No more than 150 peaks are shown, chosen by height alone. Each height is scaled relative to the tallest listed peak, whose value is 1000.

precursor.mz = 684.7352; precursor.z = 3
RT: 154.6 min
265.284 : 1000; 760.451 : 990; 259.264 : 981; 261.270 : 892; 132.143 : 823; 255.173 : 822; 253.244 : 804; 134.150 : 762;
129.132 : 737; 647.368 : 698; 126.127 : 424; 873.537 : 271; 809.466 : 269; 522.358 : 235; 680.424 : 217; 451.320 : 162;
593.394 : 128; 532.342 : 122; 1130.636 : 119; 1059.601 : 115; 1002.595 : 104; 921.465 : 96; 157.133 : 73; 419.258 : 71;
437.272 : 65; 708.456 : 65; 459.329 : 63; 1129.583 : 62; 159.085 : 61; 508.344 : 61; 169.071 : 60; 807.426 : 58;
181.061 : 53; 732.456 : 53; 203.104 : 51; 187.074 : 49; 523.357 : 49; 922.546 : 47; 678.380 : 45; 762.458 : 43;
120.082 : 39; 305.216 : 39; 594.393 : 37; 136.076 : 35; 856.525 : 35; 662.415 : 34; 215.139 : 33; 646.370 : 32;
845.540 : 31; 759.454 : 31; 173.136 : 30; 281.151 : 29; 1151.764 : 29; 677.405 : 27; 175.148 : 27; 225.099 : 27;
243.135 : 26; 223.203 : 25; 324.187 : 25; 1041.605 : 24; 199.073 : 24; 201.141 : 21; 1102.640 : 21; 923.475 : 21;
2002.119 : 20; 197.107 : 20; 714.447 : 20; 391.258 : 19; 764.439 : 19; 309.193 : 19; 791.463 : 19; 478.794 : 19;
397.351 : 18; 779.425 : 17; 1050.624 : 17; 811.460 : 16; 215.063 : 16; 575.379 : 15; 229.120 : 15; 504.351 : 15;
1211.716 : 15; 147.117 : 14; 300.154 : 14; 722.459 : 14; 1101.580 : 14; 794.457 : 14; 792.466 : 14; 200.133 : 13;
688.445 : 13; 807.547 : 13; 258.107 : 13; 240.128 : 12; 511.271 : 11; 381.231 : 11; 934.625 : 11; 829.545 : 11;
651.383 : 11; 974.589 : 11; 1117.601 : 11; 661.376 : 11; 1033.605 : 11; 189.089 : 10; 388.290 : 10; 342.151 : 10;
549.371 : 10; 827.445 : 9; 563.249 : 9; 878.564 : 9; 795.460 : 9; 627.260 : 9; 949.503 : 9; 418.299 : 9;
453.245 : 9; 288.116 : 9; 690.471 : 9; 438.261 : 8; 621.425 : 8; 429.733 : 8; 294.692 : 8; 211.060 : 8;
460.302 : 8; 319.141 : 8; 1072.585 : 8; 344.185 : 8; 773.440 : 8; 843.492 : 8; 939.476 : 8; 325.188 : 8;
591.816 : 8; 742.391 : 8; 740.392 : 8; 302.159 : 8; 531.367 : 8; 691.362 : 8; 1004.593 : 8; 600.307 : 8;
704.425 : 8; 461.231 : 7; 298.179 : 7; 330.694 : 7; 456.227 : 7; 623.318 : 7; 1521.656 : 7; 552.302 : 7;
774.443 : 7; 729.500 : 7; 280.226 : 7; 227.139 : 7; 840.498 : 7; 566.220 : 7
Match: (tmtpro)-NLDLLEGAIESAAK(tmtpro) - secure, 99%
Formula: C78[13C]14H156N18[15N]4O29
Monoisotopic mass: 2051.1760 Da
Species: Cricetulus griseus
Observed mass: 2051.184 Da
Annotated peaks: 126.127 reporter ion | 129.132 reporter ion | 132.143 reporter ion | 134.150 reporter ion | 258.107 int. EGA | 300.154 int. LEG | 305.216 intact tag | 391.258 a1 | 419.258 b1 | 451.320 y1 | 504.351 a2 | 522.358 y2 | 523.357 y2 isotope | 532.342 b2 | 593.394 y3 | 594.393 y3 isotope | 647.368 b3 | 662.415 y4-H2O | 680.424 y4 | 732.456 a4 | 760.451 b4 | 791.463 y5-H2O | 792.466 y5-H2O isotope | 809.466 y5 | 845.540 a5 | 873.537 b5 | 922.546 y6 | 1059.601 b7 | 1102.640 a8 | 1130.636 b8

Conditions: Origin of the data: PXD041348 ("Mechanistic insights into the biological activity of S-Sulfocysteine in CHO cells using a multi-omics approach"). The sample was obtained from Cricetulus griseus. Sample conditions: run type: fraction series; strain: CHO-K1 GS; material: cells; extract: tryptic peptides, high pH reversed-phase fraction; fraction: fraction 3. Proteolytic enzyme: trypsin. Measured on timsTOF Pro.